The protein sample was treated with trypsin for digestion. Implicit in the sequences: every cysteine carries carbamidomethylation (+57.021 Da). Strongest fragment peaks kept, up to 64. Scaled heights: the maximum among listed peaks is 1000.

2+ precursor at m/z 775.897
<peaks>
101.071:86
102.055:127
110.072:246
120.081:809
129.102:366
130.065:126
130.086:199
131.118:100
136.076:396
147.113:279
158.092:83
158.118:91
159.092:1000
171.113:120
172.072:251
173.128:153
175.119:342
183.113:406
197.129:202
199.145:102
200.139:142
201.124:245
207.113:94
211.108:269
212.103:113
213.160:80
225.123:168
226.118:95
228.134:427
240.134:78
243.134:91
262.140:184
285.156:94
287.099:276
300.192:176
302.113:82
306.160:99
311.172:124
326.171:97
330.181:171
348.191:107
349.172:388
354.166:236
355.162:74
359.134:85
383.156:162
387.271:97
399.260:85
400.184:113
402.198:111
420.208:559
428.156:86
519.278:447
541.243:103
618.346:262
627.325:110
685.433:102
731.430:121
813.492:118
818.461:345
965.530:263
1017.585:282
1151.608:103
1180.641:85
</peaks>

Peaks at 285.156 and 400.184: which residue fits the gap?
Observed 115.028, residue mass 115.027, matched to aspartate (D).

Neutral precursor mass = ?
The neutral mass is 1549.779 Da, from (m/z − 1.00728) × 2.

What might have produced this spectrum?
LNGDWFSIVVASDK
P(correct): 99%

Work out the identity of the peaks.
147.11 [y1], 262.14 [y2], 349.17 [y3], 420.21 [y4], 519.28 [y5], 618.35 [y6], 731.43 [y7], 818.46 [y8], 965.53 [y9], 1151.61 [y10], 228.13 [b2], 285.16 [b3], 400.18 [b4], 129.10 [y1-H2O], 130.09 [y1-NH3], 402.20 [y4-H2O], 211.11 [b2-NH3], 383.16 [b4-NH3], 200.14 [a2], 171.11 [internal-VA], 172.07 [internal-NG], 173.13 [internal-SI-CO], 183.11 [internal-SI-H2O], 199.15 [internal-VV], 201.12 [internal-SI], 213.16 [internal-IV], 287.10 [internal-NGD], 300.19 [internal-SIV], 302.11 [internal-DW], 330.18 [internal-FSI-H2O], 348.19 [internal-FSI], 359.13 [internal-GDW], 399.26 [internal-SIVV], 120.08 [imm. F], 159.09 [imm. W]

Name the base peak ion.
You are looking at imm. W at m/z 159.092, which corresponds to the immonium ion of tryptophan.

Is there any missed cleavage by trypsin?
Missed sites: 0.

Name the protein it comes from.
Major urinary protein 5 (Mup4l1, A0A096MIX6), residues 34 to 47 (shared; other genes: 5).